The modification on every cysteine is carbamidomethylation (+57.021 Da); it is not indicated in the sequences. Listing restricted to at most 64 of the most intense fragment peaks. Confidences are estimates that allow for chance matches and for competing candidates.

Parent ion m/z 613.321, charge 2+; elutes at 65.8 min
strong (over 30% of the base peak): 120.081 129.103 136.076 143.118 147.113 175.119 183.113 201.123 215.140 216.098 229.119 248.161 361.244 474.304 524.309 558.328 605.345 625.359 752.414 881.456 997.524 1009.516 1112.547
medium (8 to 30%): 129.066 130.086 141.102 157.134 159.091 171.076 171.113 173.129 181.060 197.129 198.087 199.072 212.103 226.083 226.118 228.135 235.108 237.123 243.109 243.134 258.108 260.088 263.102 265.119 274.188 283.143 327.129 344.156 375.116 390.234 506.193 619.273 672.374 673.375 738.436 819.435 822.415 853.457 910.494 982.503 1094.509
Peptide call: IDSGDITYLTK - very high, 99%
Mods: none | Chemical formula: C54H88N12O20 | Monoisotopic mass: 1224.6238 Da | Cleavages seen: 10 of 10 | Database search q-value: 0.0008 | Precursor neutral mass: 1224.627 Da
Fragment matches: 129.10: y1-H2O, 130.09: y1-NH3, 136.08: imm. Y, 147.11: y1, 201.12: a2, 229.12: b2, 248.16: y2, 260.09: DSG internal, 361.24: y3, 375.12: DSGD internal, 524.31: y4, 625.36: y5, 738.44: y6, 853.46: y7, 910.49: y8, 997.52: y9, 1112.55: y10

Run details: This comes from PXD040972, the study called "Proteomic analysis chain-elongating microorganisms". Recorded for this sample: organism: Clostridium kluyveri-dominated enrichment culture; material: cell pellet; medium: mineral medium. Proteins were subjected to digestion with trypsin. Peptides were fragmented with HCD and the spectra were recorded on Q Exactive.